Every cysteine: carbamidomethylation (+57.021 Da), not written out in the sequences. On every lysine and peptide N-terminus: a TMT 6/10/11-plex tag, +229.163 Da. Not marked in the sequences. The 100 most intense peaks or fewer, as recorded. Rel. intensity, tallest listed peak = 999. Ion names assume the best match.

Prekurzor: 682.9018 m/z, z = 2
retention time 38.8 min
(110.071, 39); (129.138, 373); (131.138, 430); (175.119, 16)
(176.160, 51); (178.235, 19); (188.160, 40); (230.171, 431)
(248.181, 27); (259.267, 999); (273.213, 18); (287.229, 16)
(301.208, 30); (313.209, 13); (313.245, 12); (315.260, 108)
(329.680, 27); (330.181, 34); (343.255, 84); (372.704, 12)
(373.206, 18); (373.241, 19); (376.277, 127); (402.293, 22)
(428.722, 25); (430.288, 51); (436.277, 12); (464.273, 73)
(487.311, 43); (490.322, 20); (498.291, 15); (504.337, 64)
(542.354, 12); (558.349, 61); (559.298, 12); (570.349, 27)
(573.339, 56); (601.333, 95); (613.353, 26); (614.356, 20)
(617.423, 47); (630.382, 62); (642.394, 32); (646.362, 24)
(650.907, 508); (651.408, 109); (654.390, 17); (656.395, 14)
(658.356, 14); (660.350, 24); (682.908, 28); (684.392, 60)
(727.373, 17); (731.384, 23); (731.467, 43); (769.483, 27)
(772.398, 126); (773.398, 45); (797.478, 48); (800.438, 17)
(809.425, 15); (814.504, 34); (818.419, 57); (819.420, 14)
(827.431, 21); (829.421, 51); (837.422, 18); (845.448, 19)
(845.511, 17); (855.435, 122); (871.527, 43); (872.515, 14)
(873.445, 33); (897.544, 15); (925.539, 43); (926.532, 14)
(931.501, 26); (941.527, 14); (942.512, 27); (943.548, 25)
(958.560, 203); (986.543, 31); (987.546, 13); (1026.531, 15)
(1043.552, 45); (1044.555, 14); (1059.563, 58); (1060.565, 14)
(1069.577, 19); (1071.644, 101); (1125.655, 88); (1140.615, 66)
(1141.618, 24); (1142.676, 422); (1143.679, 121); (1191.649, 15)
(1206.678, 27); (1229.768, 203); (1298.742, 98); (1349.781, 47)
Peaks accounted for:
m/z 376.277: y1
m/z 504.337: y2
m/z 617.423: y3
m/z 731.467: y4
m/z 343.255: b1
m/z 430.288: b2
m/z 487.311: b3
m/z 814.504: y5-CH4SO
m/z 871.527: y6-CH4SO
m/z 958.560: y7-CH4SO
m/z 570.349: b4-CH4SO
m/z 684.392: b5-CH4SO
m/z 797.478: b6-CH4SO
m/z 925.539: b7-CH4SO
m/z 315.260: a1
m/z 402.293: a2
m/z 650.907: precursor-CH4SO++
m/z 682.908: precursor++
m/z 230.171: intact tag
m/z 129.138: reporter ion
m/z 131.138: reporter ion
m/z 651.408: precursor-CH4SO++ iso1
Possible identities:
1) ISGM(+15.99)NLQK	very likely, 90%
Modifications: oxidation on M4 | Calculated monoisotopic mass: 1363.7899 Da | Error: -0.6 ppm | Share of listed intensity explained: 41% | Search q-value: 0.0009 | Precursor neutral mass: 1363.789 Da | Order not fixed by the main ion series: none

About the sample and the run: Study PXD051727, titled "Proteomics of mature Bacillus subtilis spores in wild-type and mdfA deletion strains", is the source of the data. The sample is from Bacillus subtilis PY79. The digest was prepared with trypsin. MS used: Orbitrap Fusion.